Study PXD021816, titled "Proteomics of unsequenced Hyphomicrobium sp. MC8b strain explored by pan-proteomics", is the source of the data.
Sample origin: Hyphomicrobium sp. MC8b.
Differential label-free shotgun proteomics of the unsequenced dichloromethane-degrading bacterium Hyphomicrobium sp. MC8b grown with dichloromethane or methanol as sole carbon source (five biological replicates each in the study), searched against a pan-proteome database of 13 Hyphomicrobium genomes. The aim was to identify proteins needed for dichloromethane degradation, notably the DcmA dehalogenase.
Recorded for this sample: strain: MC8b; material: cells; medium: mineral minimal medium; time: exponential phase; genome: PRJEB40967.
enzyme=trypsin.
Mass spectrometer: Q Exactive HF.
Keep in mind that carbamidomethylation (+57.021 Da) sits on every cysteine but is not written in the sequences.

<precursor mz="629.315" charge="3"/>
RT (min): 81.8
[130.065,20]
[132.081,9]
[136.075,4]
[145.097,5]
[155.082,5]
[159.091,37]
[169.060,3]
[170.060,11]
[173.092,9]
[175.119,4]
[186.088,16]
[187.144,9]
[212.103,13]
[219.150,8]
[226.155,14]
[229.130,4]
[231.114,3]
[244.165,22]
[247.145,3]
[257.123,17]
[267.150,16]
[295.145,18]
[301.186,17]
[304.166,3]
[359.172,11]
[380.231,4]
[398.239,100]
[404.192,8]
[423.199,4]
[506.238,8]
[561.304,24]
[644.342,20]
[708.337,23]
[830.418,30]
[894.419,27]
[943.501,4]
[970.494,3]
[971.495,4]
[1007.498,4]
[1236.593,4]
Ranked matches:
- AGQFFVGATLWM(ox)YPGPK, 99%
Chemical formula: C91H128N20O22S
Share of listed intensity explained: 82%
Backbone bonds with an ion: 10 of 16
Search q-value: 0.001
Source protein: Methanol dehydrogenase (Cytochrome) large subunit apoprotein (SAMN04488557_2193, A0A1I7NHC5)
Residues: 459-475
Stretches of unproven order: A1-Q3, F5-V6, G7-T9, P16-K17
Peaks accounted for: 136.075 -> immonium Y; 145.097 -> int(AT-CO); 155.082 -> int(PG); 159.091 -> immonium W; 173.092 -> int(AT); 186.088 -> int(GQ); 219.150 -> int(FV-CO); 226.155 -> y2-H2O; 229.130 -> a3; 244.165 -> y2; 247.145 -> int(FV); 257.123 -> b3; 267.150 -> int(FF-CO); 295.145 -> int(FF); 301.186 -> y3; 304.166 -> int(FVG); 380.231 -> y4-H2O; 398.239 -> y4; 404.192 -> b4; 423.199 -> int(QFF); 561.304 -> y5; 644.342 -> y6-CH4SO; 708.337 -> y6; 830.418 -> y7-CH4SO; 894.419 -> y7; 943.501 -> y8-CH4SO; 1007.498 -> y8; 1236.593 -> y11